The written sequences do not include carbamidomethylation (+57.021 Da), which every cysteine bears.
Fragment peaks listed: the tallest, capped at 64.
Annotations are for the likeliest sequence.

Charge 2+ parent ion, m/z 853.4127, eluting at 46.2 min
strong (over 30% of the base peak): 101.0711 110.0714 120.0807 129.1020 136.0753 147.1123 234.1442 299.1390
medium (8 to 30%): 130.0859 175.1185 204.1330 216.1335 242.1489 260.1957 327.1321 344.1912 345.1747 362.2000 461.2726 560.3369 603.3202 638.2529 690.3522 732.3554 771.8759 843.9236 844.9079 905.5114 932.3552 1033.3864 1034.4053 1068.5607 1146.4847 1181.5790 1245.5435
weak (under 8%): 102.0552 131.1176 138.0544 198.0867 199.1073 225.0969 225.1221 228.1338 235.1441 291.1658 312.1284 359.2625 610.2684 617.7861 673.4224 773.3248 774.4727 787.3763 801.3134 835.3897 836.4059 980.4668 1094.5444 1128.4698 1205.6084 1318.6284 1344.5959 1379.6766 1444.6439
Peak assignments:
147.1123 → y1 +K
234.1442 → y2 +S
362.2000 → y3 +Q
461.2726 → y4 +V
560.3369 → y5 +V
673.4224 → y6 +L
774.4727 → y7 +T
905.5114 → y8 +M
1068.5607 → y9 +Y
1205.6084 → y10 +H
603.3202 → y10^2+
1379.6766 → y12 +SS
690.3522 → y12^2+
771.8759 → y13^2+ +Y
327.1321 → b2 +YY
638.2529 → b5 +SSH
801.3134 → b6 +Y
932.3552 → b7 +M
1033.3864 → b8 +T
1146.4847 → b9 +L
1245.5435 → b10 +V
1344.5959 → b11 +V
129.1020 → y1-H2O
130.0859 → y1-NH3
216.1335 → y2-H2O
344.1912 → y3-H2O
345.1747 → y3-NH3
1128.4698 → b9-H2O
299.1390 → a2
773.3248 → a6
844.9079 → precursor-NH3^2+
225.0969 → internal SH
228.1338 → internal VQ
312.1284 → internal SSH
101.0711 → Q immonium
110.0714 → H immonium
136.0753 → Y immonium
Putative IDs:
1) YYSSHYMTLVVQSK | 0.99
Mods: none | Matched intensity: 74% | Organism: Homo sapiens | Precursor neutral mass: 1704.811 Da | Order taken from the database: none

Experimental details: Source species: Homo sapiens. The enzyme used for digestion was trypsin. Fragmentation | HCD.